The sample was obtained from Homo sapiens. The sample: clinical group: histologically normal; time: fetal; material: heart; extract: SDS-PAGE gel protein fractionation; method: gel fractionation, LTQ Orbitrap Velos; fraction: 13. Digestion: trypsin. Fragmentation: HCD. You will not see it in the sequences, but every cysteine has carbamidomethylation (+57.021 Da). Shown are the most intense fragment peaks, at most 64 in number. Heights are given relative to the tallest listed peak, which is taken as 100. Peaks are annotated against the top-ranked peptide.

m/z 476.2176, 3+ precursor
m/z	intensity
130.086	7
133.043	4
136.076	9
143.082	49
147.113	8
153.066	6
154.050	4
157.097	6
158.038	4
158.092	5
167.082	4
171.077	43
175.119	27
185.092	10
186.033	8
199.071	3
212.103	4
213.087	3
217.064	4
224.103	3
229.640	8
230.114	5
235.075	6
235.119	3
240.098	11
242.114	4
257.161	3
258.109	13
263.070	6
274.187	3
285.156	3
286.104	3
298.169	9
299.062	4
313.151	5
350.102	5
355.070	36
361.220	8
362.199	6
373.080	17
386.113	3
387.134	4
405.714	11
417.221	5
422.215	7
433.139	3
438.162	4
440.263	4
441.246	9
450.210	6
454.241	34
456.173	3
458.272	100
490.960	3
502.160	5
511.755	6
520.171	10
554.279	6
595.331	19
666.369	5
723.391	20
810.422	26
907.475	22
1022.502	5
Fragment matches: internal PS-CO 157.097, y1-NH3 158.092, internal PS-H2O 167.082, y1 175.119, internal PS 185.092, internal DP 213.087, internal PSG-H2O 224.103, y4^2+ 229.640, internal HP 235.119, internal PSG 242.114, y2-NH3 257.161, y2 274.187, y5^2+ 298.169, internal PSGA 313.151, y3 361.220, y7^2+ 362.199, b4-H2O 387.134, y8^2+ 405.714, y4-H2O 440.263, y4-NH3 441.246, internal PSGAH 450.210, y9^2+ 454.241, y4 458.272, b5-H2O 502.160, y10^2+ 511.755, b5 520.171, y5 595.331, y6 666.369, y7 723.391, y8 810.422, y9 907.475, y10 1022.502
Peptide call: (ac)-SGSMDPSGAHPSVR, probability 99%
Modifications: acetylation on the N-terminus
Formula: C57H91N19O22S
Error: +0.2 ppm
Intensity explained: 57%
Backbone bonds with an ion: 10 of 13
Organism: Homo sapiens
Neutral mass: 1425.631 Da
Order taken from the database: S1-M4